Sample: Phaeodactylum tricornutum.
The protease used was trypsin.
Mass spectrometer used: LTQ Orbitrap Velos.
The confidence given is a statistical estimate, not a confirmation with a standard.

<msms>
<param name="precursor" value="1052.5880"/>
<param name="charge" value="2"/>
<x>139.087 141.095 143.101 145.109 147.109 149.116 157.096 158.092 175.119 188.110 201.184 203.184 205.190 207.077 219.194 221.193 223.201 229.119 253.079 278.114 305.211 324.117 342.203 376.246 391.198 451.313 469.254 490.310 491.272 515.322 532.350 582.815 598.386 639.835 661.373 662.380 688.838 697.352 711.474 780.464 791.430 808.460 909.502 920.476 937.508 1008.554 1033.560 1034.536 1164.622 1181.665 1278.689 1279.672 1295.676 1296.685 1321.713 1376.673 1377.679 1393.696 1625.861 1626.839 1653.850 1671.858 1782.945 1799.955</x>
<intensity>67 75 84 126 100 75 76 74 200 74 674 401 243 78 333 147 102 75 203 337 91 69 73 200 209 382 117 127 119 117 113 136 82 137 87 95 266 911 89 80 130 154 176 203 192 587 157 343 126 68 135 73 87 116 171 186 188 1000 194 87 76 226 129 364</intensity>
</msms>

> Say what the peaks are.
451.313 [y1] | 598.386 [y2] | 711.474 [y3] | 1296.685 [y8] | 376.246 [b1] | 532.350 [b2] | 808.460 [b4] | 937.508 [b5] | 1164.622 [b7] | 582.815 [b7^2] | 1278.689 [b8] | 639.835 [b8^2] | 1393.696 [b9] | 697.352 [b9^2] | 1653.850 [b11] | 1279.672 [y8-17] | 515.322 [b2-17] | 662.380 [b3-17] | 791.430 [b4-17] | 920.476 [b5-17] | 1033.560 [b6-17] | 1376.673 [b9-17] | 688.838 [b9-17^2] | 780.464 [a4] | 909.502 [a5] | 1625.861 [a11] | 229.119 [DL internal] | 305.211 [whole tag] | 1377.679 [b9-17 M+1]

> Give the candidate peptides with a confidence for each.
[iTRAQ8plex]-ARFEELNNDLFK[iTRAQ8plex], very strong, 99%